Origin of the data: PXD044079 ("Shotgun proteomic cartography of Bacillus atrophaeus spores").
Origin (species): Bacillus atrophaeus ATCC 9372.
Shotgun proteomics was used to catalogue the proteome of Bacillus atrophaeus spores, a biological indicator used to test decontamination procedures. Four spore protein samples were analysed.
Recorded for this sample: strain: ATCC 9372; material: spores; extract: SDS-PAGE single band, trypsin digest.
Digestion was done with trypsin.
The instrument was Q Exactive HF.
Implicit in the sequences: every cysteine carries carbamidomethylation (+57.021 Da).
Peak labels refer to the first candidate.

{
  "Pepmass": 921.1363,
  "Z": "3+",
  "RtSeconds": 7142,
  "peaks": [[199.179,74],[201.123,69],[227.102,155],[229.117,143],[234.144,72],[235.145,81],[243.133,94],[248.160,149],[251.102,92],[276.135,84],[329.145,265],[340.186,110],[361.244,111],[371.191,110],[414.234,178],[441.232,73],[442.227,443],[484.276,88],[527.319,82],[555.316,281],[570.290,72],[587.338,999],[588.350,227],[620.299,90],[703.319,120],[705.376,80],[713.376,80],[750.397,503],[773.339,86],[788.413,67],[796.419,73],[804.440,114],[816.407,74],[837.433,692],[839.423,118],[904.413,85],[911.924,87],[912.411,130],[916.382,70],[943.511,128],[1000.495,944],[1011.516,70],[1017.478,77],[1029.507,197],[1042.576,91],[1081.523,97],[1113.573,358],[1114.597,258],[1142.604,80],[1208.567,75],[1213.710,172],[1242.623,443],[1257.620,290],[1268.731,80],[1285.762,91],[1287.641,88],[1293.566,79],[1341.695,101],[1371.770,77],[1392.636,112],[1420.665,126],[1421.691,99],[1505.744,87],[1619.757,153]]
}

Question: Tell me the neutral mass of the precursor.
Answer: Neutral mass = 3 × (m/z − 1.00728) = 2760.387 Da.

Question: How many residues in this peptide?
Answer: A total of 26 residues.

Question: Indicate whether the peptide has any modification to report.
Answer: Nope.

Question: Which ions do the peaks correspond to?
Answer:
mz,ion
248.160,y2
361.244,y3
587.338,y5
750.397,y6
837.433,y7
1000.495,y8
1113.573,y9
1242.623,y10
1341.695,y11
1619.757,y13
329.145,b4
442.227,b5
555.316,b6
713.376,b8
1029.507,b12
1142.604,b13
1257.620,b14
796.419,b9-H2O
1011.516,b12-H2O
414.234,a5
527.319,a6
201.123,internal-DI-CO
227.102,internal-PE
229.117,internal-DI
243.133,internal-EL
251.102,internal-YS
340.186,internal-PEL
371.191,internal-AADI
441.232,internal-PELT

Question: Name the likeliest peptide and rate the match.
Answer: AAADIIGTTSGAIDYVELYSYPELTK
Estimated confidence: firm, 99%